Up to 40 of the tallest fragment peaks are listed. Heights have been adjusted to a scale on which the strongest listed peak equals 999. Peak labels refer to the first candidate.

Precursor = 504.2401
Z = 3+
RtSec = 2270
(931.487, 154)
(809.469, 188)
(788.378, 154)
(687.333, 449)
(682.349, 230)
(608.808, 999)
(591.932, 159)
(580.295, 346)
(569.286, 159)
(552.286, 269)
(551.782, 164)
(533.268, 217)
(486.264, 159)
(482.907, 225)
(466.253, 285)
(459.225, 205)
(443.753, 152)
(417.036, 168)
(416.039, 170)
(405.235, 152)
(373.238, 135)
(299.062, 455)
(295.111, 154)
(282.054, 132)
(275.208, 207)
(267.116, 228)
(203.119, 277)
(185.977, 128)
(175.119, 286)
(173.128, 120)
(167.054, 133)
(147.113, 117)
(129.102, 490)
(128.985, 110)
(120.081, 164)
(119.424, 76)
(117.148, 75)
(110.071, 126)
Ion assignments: 120.081 imm. F | 175.119 y1 | 267.116 a2 | 295.111 b2 | 482.907 precursor-CH4SO+++ | 533.268 y5 | 551.782 y11++ | 580.295 y12++ | 608.808 y13++
Possible peptides:
- M(ox)FGGPGTASRPSSSR [90%]
Monoisotopic mass: 1509.6994 Da
Bonds covered: 5 of 14
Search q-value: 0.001
From protein: Vimentin (VIM, P08670)
Stretches of unproven order: M1-F2, P5-R10, P11-S14

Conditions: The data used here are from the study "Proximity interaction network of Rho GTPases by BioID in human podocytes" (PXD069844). The analysed material came from Homo sapiens. The sample: material: immortalized podocytes, streptavidin pulldown. The peptides result from digestion with trypsin. Instrument used: Orbitrap Fusion.